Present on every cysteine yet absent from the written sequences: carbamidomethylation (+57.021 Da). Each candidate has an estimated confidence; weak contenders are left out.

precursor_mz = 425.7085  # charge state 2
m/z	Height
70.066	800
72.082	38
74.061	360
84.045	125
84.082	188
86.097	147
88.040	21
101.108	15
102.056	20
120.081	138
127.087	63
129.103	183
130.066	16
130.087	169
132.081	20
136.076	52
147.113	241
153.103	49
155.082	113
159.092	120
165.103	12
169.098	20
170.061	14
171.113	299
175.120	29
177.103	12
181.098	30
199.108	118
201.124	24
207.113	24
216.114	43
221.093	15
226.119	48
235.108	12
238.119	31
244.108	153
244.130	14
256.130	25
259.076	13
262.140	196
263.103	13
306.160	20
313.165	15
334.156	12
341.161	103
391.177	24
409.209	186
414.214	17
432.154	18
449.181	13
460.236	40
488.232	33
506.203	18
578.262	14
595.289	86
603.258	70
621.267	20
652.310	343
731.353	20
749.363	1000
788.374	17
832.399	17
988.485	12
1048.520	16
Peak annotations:
y1: 147.113
y2: 262.140
y3: 409.209
y4: 595.289
y5: 652.310
y6: 749.363
b2: 199.108
b3: 256.130
y1-H2O: 129.103
y1-NH3: 130.087
y2-H2O: 244.130
y4-NH3: 578.262
y6-H2O: 731.353
b2-H2O: 181.098
b3-H2O: 238.119
a1: 74.061
a2: 171.113
int PG-CO: 127.087
int PG: 155.082
int GW-CO: 216.114
int FD-CO: 235.108
int GW: 244.108
int FD: 263.103
int WF-CO: 306.160
int WF: 334.156
int PGW: 341.161
int GWF: 391.177
int WFD: 449.181
int PGWF: 488.232
int GWFD: 506.203
int PGWFD: 603.258
imm(P): 70.066
imm(K-NH3): 84.082
imm(D): 88.040
imm(K): 101.108
imm(F): 120.081
imm(W): 159.092
Peptide matches:
  TPGWFDK: firm
Modifications: none
Error: +0.4 ppm
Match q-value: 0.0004
Taxon: Sordaria macrospora
Measured neutral mass: 849.402 Da

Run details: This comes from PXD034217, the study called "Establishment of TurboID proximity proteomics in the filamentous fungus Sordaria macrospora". The biological material was derived from Sordaria macrospora. Sample conditions: material: mycelium; medium: Sordaria Westergaard's medium with 50 nM biotin and 40 mg/L arginine; time: 4 days growth; treatment: biotin boost 10 µM, 30 min; extract: biotin affinity purification (Strep-Tactin). Protein cleavage by trypsin. Instrument used: Q Exactive HF. Multiply charged fragments may be listed at their singly charged m/z, since the data were charge-deconvoluted.